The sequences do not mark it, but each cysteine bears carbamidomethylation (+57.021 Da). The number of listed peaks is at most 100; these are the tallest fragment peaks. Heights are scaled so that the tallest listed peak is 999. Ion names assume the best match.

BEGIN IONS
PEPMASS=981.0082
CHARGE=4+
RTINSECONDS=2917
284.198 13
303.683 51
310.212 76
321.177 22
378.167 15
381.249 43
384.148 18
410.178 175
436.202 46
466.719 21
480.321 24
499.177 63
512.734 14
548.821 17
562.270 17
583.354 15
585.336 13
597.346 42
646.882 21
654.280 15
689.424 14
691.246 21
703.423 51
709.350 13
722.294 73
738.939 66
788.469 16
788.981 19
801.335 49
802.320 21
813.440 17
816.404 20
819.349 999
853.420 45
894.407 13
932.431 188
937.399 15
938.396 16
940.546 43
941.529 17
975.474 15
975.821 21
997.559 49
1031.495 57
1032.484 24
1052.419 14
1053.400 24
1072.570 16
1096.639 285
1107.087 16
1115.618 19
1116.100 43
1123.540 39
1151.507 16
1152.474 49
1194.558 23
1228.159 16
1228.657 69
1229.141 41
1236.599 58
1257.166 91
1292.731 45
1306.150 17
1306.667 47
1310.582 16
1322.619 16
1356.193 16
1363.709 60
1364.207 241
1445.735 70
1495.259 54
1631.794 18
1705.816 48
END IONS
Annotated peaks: 321.177 (y3), 436.202 (y4), 722.294 (y7), 819.349 (y8), 410.178 (y8++), 932.431 (y9), 466.719 (y9++), 1031.495 (y10), 1194.558 (y11), 975.474 (y28+++), 284.198 (b3), 940.546 (b9), 997.559 (b10), 1096.639 (b11), 548.821 (b11++), 597.346 (b12++), 646.882 (b13++), 703.423 (b14++), 738.939 (b15++), 788.469 (b16++), 1115.618 (b22++), 1228.657 (b24++), 1257.166 (b25++), 1364.207 (b27++), 1445.735 (b28++), 1495.259 (b29++), 801.335 (y8-H2O), 802.320 (y8-NH3), 1107.087 (b22-NH3++), 310.212 (internal PVI), 378.167 (internal VDY), 381.249 (internal PVIA), 384.148 (internal PGND), 480.321 (internal PVIAV), 499.177 (internal PGNDD)
Proposed sequence: IAVTEANKLGVPVIAVVDTN(deam)HSPEGVDYVIPGNDDSSK (prob. 70%) / IAVTEANKLGVPVIAVVDTNHSPEGVDYVIPGNDDSSK with an M+1 precursor (prob. 15%) / something else (prob. 15%)
Measured neutral mass: 3920.004 Da

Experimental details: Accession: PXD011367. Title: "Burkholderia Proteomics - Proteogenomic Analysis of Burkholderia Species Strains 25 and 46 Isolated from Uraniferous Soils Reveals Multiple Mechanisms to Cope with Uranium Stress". The specimen is from Burkholderia sp. H5.7(2011). Conditions of this sample: strain: SRS-46; genome: SAMN08567954; material: cells; treatment: untreated (no uranium); dose: 0 µM uranium; time: 1 day; medium: 4 M medium with 0.04% yeast extract. Digestion was done with trypsin. Recorded on Q Exactive.